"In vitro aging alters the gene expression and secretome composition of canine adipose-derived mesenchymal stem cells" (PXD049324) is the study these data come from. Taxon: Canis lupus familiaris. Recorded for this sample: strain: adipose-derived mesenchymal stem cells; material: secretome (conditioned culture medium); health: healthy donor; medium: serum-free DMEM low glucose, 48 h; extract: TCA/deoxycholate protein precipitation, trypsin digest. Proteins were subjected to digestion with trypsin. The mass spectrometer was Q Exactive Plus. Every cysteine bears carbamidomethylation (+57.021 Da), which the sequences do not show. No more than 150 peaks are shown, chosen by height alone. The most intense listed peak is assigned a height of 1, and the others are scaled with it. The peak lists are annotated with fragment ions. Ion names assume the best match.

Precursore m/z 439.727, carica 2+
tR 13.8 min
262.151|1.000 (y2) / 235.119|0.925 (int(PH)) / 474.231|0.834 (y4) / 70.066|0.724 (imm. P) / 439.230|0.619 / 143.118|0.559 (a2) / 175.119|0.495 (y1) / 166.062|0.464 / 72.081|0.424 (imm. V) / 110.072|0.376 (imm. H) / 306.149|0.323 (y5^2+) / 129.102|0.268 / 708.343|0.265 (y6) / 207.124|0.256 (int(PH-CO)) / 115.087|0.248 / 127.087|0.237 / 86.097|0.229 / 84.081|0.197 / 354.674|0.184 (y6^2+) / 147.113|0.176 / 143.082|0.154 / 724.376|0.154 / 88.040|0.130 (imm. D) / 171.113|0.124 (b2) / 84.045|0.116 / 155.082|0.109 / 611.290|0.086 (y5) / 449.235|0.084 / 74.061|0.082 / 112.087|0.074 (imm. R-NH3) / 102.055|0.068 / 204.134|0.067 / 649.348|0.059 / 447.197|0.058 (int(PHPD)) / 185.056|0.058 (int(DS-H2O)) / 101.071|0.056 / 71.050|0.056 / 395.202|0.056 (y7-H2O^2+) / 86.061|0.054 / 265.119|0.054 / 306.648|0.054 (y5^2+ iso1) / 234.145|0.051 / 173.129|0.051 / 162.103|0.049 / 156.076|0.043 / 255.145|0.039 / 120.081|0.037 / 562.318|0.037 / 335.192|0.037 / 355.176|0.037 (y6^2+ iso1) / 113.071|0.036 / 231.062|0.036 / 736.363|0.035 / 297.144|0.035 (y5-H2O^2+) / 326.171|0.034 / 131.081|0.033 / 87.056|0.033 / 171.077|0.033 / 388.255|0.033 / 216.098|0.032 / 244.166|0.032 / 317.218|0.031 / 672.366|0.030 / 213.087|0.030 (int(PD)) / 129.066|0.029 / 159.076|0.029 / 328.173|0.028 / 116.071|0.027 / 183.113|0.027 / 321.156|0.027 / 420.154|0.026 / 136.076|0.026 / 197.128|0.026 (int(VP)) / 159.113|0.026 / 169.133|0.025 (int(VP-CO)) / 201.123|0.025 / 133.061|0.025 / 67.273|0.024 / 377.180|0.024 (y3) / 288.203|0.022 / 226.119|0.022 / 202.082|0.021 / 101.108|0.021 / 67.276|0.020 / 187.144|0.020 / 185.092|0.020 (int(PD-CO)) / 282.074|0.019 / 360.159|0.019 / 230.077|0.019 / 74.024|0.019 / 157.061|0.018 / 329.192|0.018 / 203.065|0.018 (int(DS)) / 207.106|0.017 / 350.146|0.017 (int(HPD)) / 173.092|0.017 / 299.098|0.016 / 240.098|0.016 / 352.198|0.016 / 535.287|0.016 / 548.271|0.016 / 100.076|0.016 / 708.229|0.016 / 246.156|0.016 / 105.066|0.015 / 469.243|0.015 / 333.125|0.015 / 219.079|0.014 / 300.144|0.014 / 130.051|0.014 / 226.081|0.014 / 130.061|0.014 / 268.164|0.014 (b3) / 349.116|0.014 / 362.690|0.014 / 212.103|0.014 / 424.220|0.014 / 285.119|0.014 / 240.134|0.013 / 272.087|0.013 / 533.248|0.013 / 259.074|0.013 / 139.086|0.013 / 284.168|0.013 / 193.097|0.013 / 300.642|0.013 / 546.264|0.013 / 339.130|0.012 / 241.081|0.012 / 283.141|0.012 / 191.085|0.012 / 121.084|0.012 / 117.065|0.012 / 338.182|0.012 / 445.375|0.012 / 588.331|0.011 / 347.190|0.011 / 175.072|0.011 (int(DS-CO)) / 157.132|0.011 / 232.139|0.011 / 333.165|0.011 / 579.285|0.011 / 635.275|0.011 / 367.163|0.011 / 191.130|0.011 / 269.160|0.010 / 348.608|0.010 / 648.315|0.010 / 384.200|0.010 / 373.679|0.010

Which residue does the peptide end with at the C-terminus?
Arginine (R).

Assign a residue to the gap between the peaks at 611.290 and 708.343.
The gap equals 97.053 and corresponds to proline (P), which has a residue mass of 97.053.

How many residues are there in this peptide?
Residue count: 8.

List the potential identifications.
AVPHPDSR
P(correct): 95%

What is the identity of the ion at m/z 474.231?
That peak, m/z 474.231, is y4: the last 4 residues (PDSR), charge 1+.

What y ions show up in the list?
y1, y2, y3, y4, y5 and y6.